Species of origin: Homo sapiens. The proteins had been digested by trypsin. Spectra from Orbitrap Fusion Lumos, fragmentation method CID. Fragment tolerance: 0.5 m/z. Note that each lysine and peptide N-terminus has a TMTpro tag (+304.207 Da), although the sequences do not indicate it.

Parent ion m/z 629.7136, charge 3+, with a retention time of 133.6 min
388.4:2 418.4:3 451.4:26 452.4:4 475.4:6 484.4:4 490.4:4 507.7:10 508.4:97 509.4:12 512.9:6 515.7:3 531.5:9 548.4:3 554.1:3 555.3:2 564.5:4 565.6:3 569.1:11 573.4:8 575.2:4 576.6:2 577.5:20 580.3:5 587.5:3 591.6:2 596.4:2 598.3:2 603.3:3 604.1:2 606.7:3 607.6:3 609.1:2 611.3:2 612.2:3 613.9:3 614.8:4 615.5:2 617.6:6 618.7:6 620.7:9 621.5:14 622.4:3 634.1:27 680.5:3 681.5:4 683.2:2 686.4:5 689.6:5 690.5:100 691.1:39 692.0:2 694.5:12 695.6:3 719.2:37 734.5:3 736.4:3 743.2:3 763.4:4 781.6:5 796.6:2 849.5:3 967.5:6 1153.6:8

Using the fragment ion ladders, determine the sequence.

Precursor m/z 629.7136 at 3+ works out to 1886.119 Da neutral mass.

y ladder (C-terminus first), start = water + proton (19.018):
y1 451.4: +432.4 = K(+304.21)
y2 508.4: +57.0 = G
y3 621.5: +113.1 = L/I
y4 734.5: +113.0 = L/I
From the last y ion to the whole peptide (MH+): 1152.6 = unidentified residues

b ladder, starting at 1.007 for a proton, read from the N-terminus:
b1 418.4: +417.4 = L/I with the terminal +304.21
b2 531.5: +113.1 = L/I
b3 694.5: +163.0 = Y
b4 781.6: +87.1 = S
b5 967.5: +185.9 = W
b 1153.6: +186.1 = tentatively W, or A + D, or E + G, or S + V, order unknown

That gives LLYSW<186.1>LLGK; these steps do not settle the rest. L stands for leucine or isoleucine, which have the same mass.

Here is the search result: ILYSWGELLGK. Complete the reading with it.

Gap 186.1 -> GE (186.064)
The peptide's calculated mass is 1886.116 Da.

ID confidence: confident, 99%
Matched peaks: b1+ at 418.4, y1+ at 451.4, y1+ isotope at 452.4, y2-H2O+ at 490.4, y2+ at 508.4, y2+ isotope at 509.4, b2+ at 531.5, b7++ at 577.5, y3+ at 621.5, y3+ isotope at 622.4, b8++ at 634.1, b9++ at 690.5, b3+ at 694.5, b3+ isotope at 695.6, b10++ at 719.2, y4+ at 734.5, b4+ at 781.6, b5+ at 967.5, b7+ at 1153.6